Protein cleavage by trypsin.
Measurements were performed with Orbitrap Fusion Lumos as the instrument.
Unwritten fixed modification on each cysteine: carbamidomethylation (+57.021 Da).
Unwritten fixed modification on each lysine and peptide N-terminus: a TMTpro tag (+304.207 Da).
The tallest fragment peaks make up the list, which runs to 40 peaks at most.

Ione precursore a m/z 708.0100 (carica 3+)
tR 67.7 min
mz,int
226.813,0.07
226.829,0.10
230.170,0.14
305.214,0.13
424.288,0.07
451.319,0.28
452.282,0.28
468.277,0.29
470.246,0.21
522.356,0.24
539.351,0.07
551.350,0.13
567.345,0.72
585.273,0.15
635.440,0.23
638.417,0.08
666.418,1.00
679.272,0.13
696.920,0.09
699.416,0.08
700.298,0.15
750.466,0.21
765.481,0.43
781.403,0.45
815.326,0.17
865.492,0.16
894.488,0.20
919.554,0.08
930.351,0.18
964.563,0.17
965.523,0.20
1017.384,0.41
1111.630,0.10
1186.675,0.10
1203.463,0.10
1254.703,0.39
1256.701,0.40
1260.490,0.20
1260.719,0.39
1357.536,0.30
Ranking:
1) YVVVPGWSDDDDSAHR | very high, 99%
Chemical formula: C87[13C]7H137N23[15N]2O31; Mass error: -0.3 ppm; Share of listed intensity explained: 52%; Bond coverage: 12 of 15; Measured neutral mass: 2121.008 Da; Order taken from the database: S13-R16
Interpreted peaks:
| m/z | ion |
|---|---|
| 666.42 | b3 |
| 567.35 | b2 |
| 765.48 | b4 |
| 1017.38 | y9 |
| 1357.54 | y12 |
| 468.28 | b1 |
| 470.25 | y4 |
| 1260.49 | y11 |
| 930.35 | y8 |
| 815.33 | y7 |
| 700.30 | y6 |
| 585.27 | y5 |
| 679.27 | y12^2+ |
| 305.21 | whole tag |
| 1203.46 | y10 |
| 638.42 | a3 |
| 919.55 | b6 |
| 539.35 | a2 |
Probable second peptide in the scan: FVDDIAK (2+), giving y1 451.32, y2 522.36, b2 551.35, y3 635.44, y4 750.47, b4 781.40, y5 865.49, b5 894.49, y6 964.56, b6 965.52